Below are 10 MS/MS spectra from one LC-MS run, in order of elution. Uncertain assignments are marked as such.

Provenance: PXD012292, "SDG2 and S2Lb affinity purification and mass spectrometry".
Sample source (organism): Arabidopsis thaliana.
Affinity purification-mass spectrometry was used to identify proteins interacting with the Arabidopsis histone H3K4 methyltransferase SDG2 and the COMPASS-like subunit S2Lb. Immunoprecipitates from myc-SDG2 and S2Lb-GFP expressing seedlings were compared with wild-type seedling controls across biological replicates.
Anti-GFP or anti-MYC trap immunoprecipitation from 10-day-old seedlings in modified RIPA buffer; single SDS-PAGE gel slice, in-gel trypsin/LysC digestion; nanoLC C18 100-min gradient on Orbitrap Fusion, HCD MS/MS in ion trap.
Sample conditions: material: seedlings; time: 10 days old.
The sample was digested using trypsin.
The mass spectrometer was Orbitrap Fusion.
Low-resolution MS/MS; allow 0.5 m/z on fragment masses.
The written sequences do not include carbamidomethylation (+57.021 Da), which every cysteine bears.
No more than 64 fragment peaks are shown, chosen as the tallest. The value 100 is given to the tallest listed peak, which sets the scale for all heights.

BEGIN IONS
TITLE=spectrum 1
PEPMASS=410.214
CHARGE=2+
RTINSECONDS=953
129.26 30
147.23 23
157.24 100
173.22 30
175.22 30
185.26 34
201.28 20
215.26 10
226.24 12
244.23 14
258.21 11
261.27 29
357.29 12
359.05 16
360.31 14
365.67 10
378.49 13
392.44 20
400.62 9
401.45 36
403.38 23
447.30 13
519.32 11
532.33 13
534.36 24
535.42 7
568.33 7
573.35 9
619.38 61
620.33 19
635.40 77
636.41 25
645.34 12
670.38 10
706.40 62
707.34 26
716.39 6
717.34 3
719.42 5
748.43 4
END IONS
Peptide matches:
1. LSSEVER - 90%
Modified residues: none
Peak identities: 157.24 y1-H2O | 706.40 y6 | 619.38 y5 | 401.45 p-H2O²⁺ | 175.22 y1 | 173.22 a2 | 707.34 y6 isotope | 403.38 y3 | 201.28 b2 | 620.33 y5 isotope | 532.33 y4 | 645.34 b6

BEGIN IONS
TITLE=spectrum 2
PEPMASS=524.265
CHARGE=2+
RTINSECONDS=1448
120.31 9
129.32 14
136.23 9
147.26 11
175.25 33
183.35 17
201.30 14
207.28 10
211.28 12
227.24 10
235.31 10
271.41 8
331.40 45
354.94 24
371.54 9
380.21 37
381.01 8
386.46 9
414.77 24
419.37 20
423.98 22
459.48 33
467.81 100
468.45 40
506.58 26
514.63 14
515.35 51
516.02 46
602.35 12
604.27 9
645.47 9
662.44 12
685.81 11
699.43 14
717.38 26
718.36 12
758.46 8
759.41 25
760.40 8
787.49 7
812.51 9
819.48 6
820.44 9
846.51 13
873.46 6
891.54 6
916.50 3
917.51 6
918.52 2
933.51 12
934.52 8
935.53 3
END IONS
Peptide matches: not identified

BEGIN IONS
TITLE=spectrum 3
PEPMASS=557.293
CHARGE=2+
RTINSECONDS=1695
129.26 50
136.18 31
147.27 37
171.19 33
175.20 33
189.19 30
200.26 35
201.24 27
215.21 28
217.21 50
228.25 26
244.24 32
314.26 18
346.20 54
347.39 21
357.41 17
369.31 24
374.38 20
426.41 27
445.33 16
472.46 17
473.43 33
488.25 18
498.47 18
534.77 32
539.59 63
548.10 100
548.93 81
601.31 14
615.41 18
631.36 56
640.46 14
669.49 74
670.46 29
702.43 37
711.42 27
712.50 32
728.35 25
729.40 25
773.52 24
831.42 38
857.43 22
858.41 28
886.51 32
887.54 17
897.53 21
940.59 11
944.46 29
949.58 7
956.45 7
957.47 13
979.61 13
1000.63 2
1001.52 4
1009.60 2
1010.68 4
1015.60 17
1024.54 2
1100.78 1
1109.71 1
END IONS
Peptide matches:
1. SEEVPSQIPK - 70%
Peak identities: 548.10 p-H2O²⁺ | 669.49 y6 | 346.20 b3 | 217.21 b2 | 129.26 y1-H2O | 147.27 y1 | 244.24 y2 | 189.19 a2 | 670.46 y6 isotope | 729.40 a7 | 897.53 y8 | 357.41 y3 | 445.33 b4 | 949.58 b9-H2O | 1009.60 y9-NH3

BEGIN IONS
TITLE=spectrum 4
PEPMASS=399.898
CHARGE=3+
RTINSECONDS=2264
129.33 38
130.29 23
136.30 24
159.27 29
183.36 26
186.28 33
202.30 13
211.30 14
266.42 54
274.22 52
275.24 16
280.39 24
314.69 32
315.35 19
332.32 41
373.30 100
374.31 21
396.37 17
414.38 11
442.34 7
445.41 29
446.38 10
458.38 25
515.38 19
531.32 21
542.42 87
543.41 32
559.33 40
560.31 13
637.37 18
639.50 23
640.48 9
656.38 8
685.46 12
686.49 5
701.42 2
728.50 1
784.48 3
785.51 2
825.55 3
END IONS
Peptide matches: unknown

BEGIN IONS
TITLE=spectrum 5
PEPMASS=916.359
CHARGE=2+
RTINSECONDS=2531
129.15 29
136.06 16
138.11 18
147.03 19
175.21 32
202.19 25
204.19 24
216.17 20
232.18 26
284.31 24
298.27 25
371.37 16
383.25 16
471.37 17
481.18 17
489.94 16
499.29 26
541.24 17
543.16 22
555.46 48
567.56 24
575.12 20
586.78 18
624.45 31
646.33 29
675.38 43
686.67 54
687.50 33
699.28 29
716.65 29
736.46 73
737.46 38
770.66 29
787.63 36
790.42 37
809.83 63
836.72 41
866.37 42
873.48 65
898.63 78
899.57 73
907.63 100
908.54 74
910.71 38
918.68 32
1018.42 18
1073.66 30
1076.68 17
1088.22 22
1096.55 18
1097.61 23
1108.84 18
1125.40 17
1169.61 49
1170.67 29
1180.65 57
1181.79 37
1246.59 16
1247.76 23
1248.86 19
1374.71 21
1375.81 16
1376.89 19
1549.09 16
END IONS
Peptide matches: no confident match

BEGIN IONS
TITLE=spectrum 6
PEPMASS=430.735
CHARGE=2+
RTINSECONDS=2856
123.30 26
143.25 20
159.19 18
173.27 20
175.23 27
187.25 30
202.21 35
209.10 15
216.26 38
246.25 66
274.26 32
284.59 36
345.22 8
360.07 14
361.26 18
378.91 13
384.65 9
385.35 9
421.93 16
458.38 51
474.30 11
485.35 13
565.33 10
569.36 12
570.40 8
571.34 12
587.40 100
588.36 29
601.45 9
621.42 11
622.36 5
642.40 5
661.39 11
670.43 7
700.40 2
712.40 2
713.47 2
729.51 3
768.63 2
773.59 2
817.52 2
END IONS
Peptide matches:
1. SWEGILR - 80%
Peak identities: 587.40 y5 | 246.25 a2 | 458.38 y4 | 274.26 b2 | 588.36 y5 isotope | 175.23 y1 | 159.19 imm(W) | 421.93 p-H2O²⁺ | 569.36 y5-H2O | 385.35 b3-H2O | 773.59 y6

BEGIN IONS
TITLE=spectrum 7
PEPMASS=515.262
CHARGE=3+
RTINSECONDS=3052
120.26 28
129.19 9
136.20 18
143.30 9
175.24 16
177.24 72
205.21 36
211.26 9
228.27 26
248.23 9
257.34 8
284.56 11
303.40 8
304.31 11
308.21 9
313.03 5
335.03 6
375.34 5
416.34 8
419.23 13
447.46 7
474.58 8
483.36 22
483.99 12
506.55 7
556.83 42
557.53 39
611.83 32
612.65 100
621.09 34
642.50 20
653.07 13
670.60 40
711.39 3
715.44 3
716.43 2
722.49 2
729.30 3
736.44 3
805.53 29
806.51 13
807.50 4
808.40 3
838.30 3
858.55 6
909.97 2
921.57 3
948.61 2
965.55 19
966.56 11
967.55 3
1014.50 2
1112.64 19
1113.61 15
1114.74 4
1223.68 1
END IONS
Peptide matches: no peptide assigned

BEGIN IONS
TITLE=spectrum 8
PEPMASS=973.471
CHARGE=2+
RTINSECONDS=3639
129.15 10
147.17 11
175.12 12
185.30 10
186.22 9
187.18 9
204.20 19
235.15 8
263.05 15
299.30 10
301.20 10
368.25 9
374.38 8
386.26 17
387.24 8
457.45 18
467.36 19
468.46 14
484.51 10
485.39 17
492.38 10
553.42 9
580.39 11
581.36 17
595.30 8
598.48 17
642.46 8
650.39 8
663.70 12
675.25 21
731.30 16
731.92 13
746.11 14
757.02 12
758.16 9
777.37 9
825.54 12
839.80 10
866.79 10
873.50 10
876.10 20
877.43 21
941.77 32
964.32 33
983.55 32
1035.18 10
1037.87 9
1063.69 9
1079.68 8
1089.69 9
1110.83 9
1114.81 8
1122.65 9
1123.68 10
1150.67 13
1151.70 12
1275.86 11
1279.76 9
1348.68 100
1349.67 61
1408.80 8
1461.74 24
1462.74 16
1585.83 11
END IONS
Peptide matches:
1. LANSVLPECPGDLCSVSK - 90%
Modified residues: only the fixed ones
Peak identities: 1348.68 y12 | 1349.67 y12 isotope | 964.32 p-H2O²⁺ | 1461.74 y13 | 467.36 b5-H2O | 457.45 a5 | 386.26 b4 | 485.39 b5 | 598.48 b6 | 581.36 b6-NH3 | 1462.74 y13 isotope | 1585.83 a15 | 580.39 y5 or b6-H2O | 147.17 y1 | 185.30 b2 | 129.15 y1-H2O | 299.30 b3 | 1063.69 b10-H2O | 1122.65 y10 | 368.25 b4-H2O

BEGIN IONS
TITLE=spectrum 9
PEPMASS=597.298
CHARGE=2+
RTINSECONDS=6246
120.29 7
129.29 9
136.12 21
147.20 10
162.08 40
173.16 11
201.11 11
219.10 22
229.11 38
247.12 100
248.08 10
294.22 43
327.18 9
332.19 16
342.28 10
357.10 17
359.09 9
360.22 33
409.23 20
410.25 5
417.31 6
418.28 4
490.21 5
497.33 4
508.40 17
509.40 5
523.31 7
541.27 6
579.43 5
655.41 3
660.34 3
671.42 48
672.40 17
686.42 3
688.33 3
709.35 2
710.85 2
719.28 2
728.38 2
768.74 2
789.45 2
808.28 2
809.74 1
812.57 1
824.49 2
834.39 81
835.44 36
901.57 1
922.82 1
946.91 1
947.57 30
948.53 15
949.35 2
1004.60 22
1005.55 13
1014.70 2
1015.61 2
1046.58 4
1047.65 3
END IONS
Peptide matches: no confident match

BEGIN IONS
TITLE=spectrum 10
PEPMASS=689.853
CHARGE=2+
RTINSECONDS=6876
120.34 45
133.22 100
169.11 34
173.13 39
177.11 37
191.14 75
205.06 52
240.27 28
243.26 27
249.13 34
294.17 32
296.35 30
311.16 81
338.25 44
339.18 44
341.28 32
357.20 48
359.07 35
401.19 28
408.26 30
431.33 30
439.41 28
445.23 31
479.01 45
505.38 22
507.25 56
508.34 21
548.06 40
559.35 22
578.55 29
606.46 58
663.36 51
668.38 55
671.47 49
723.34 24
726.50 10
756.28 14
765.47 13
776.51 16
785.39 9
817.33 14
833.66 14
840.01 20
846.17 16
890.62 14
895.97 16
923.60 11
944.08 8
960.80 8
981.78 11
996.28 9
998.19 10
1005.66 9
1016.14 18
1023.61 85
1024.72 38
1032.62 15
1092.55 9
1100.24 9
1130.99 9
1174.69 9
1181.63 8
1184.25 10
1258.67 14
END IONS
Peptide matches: unidentified